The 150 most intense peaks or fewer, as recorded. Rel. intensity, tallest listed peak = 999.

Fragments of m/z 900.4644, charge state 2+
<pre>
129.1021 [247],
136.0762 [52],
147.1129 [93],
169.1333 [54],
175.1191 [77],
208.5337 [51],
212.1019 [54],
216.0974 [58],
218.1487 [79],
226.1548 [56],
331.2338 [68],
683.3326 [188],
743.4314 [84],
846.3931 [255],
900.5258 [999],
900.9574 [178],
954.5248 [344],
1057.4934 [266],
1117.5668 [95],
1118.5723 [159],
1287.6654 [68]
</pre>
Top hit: no peptide assigned
Measured neutral mass: 1798.914 Da

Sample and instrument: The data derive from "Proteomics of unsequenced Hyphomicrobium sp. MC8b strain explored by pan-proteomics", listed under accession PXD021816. Organism: Hyphomicrobium sp. MC8b. Sample conditions: strain: MC8b; material: cells; medium: mineral minimal medium; time: exponential phase; genome: PRJEB40967. The sample was digested using trypsin. Recorded on Q Exactive HF.